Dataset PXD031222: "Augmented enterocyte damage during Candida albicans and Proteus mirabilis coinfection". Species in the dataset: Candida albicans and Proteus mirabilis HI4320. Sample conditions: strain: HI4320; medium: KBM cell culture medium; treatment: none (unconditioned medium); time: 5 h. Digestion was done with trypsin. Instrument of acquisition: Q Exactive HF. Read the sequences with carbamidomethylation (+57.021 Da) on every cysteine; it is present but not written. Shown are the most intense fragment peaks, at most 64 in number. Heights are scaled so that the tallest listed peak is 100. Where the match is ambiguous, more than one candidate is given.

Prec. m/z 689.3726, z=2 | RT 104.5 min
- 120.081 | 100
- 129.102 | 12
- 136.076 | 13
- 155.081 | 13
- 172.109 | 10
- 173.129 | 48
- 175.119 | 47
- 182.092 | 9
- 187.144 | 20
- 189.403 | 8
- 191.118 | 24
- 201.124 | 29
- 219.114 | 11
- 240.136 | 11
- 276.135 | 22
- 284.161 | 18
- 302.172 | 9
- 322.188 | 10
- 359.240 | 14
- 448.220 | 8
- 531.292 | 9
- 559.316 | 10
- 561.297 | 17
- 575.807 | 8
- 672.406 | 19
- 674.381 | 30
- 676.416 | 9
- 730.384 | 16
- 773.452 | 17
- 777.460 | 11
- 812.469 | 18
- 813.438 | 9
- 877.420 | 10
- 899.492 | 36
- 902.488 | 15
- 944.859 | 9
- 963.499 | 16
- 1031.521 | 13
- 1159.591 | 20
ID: SLTLSGM(+15.99)LAEAIR
Probability correct: 0.99
Elemental formula: C58H104N16O20S
Error: -2.0 ppm
Observed mass: 1376.731 Da
What each peak is:
- 175.12: y(1)
- 359.24: y(3)
- 672.41: y(6)
- 963.50: y(9)
- 201.12: b(2)
- 302.17: b(3)
- 559.32: b(6)
- 812.47: y(8)-CH4SO
- 899.49: y(9)-CH4SO
- 284.16: b(3)-H2O
- 173.13: a(2)
Likely co-fragmented peptide: AFGAEEVIELSGR/2 at m/z 689.35, with b(2) 219.11, b(3) 276.14, y(5) 561.30, y(6) 674.38, y(7) 773.45, y(11) 1159.59